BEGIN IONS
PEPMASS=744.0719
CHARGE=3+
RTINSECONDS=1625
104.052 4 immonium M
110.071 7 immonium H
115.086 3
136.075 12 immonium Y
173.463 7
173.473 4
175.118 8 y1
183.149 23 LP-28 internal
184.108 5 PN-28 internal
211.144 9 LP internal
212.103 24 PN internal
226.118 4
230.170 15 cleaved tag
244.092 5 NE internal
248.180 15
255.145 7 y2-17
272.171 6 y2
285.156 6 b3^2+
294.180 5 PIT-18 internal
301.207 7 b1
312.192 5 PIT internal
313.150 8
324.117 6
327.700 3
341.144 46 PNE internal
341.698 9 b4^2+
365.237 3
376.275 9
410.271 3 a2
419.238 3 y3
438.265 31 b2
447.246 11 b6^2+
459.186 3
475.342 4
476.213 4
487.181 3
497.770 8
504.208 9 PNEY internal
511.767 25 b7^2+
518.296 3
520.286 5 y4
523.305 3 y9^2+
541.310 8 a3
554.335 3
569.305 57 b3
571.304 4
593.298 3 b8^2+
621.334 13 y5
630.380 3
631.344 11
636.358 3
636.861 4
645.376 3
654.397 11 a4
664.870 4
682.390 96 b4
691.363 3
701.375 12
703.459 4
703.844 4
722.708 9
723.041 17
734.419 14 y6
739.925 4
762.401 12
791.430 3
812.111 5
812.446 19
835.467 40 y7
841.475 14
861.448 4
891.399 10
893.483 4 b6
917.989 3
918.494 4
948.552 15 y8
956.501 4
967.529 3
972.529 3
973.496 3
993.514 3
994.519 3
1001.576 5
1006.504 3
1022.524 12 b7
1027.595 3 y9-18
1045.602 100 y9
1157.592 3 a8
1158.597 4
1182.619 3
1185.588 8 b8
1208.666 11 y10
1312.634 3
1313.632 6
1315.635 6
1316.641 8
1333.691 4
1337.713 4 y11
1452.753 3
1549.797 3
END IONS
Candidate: [TMT6plex]-AHMLPNEYPITLTTFPR
Confidence: 90%
Modifications: a TMT 6/10/11-plex tag on the N-terminus
Chemical formula: C100[13C]4H161N24[15N]O27S
Theoretical neutral mass: 2229.1819 Da
Mass error: +5.4 ppm
Cleavages seen: 15 of 16
Protein's organism: Chaetomium thermophilum

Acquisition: The sample was taken from Thermochaetoides thermophila. The digesting enzyme was trypsin. How were the spectra acquired? On Q Exactive Plus, using HCD.